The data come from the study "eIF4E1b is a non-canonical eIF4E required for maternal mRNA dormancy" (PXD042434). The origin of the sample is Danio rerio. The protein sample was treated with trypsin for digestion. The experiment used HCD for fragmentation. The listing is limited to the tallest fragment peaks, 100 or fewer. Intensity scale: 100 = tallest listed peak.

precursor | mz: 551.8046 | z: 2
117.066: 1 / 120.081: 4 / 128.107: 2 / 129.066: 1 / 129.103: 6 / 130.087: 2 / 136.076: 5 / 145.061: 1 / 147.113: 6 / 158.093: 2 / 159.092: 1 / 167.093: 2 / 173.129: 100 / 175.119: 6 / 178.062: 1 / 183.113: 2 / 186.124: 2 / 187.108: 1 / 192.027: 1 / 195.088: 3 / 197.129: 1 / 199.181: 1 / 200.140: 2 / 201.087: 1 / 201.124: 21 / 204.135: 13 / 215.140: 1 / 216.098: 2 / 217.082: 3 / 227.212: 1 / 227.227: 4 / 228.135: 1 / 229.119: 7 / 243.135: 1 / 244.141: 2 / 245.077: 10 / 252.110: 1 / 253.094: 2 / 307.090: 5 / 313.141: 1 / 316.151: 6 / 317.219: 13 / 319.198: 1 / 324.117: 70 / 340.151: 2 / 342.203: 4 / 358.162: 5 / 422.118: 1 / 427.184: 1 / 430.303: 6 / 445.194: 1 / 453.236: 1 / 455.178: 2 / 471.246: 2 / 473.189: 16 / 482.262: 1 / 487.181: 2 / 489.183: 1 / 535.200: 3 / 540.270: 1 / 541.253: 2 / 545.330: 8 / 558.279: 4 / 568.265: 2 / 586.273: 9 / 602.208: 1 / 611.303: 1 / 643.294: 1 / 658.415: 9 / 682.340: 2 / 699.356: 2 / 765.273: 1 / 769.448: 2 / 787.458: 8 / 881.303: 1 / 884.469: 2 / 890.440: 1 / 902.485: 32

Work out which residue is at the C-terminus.
Lysine, written K.

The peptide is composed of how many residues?
Residues: 10.

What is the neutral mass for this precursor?
From (m/z − 1.00728) × 2 we get 1101.595 Da.

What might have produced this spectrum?
SLDELDLLGK (99%)

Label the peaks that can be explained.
{"129.103": "y1-H2O", "130.087": "y1-NH3", "147.113": "y1", "173.129": "a2", "183.113": "b2-H2O", "186.124": "y2-H2O", "187.108": "y2-NH3", "201.124": "b2", "204.135": "y2", "215.140": "internal-EL-CO", "217.082": "internal-DE-CO", "229.119": "internal-LD", "243.135": "internal-EL", "245.077": "internal-DE", "316.151": "b3", "317.219": "y3", "340.151": "internal-LDE-H2O", "342.203": "internal-LDL", "358.162": "internal-LDE", "427.184": "b4-H2O", "430.303": "y4", "445.194": "b4", "471.246": "internal-LDEL", "473.189": "internal-DELD", "540.270": "b5-H2O", "545.330": "y5", "558.279": "b5", "658.415": "y6", "769.448": "y7-H2O", "787.458": "y7", "884.469": "y8-H2O", "902.485": "y8"}

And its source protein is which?
ADP-ribosylation factor-binding protein GGA1 (gga1, A0A2R8QEJ6), residues 416 to 425.